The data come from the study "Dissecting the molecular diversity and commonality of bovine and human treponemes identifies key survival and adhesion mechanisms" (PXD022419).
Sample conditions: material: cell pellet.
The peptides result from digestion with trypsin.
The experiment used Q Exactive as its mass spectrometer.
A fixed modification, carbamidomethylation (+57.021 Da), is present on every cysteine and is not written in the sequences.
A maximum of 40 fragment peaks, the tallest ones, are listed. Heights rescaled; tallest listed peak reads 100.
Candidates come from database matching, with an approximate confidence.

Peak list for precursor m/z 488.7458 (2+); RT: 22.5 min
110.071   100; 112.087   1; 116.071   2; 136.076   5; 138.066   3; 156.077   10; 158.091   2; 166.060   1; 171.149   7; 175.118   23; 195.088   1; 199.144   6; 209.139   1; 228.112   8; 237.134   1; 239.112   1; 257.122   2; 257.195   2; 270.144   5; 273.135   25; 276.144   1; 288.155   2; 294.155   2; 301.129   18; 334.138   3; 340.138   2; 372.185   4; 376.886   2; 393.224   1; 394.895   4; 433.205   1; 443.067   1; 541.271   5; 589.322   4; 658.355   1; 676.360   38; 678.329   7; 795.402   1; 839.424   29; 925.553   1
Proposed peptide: HYSTVVDR
ID confidence: 0.99
Modifications: none | Calculated monoisotopic mass: 975.4774 Da | Error: -0.4 ppm | Intensity explained: 80% | Neutral mass: 975.477 Da | Order not fixed by the main ion series: T4-D7
Ions assigned: 175.118 (y1), 589.322 (y5), 676.360 (y6), 839.424 (y7), 301.129 (b2), 158.091 (y1-NH3), 372.185 (y3-NH3), 658.355 (y6-H2O), 273.135 (a2), 171.149 (int VV-CO), 199.144 (int VV), 270.144 (int STV-H2O), 288.155 (int STV), 110.071 (imm. H), 112.087 (imm. R-NH3), 136.076 (imm. Y)